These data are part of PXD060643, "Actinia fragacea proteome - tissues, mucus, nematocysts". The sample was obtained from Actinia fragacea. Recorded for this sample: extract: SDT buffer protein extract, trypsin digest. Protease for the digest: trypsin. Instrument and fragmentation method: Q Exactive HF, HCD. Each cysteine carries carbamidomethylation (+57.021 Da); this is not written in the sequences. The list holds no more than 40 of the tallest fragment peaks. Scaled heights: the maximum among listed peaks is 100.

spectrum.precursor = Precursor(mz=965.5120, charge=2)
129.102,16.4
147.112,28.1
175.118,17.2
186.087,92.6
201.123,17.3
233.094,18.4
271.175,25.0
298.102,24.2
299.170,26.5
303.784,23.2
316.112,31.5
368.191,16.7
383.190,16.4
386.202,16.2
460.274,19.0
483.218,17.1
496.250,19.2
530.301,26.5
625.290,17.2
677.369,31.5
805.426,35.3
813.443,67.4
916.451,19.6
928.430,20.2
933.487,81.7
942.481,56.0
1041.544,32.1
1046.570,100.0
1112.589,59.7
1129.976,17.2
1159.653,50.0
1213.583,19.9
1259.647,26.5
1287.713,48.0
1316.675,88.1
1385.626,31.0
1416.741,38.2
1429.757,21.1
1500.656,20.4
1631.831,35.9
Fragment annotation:
* 175.118 = y1
* 530.301 = y4
* 677.369 = y5
* 805.426 = y6
* 933.487 = y7
* 1046.570 = y8
* 1159.653 = y9
* 1287.713 = y10
* 1416.741 = y11
* 1631.831 = y13
* 186.087 = b2
* 299.170 = b3
* 386.202 = b4
* 916.451 = y7-NH3
* 368.191 = b4-H2O
* 496.250 = b5-H2O
* 625.290 = b6-H2O
* 271.175 = a3
* 201.123 = internal-LS
Candidate: GQLSQEQIIQQFNQLR (high)
Modified residues: none
Chemical formula: C83H136N26O27
Precursor mass error: +1.4 ppm
Backbone bonds with an ion: 12 of 15
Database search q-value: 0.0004
Order not shown by the fragments: G1-Q2, N13-L15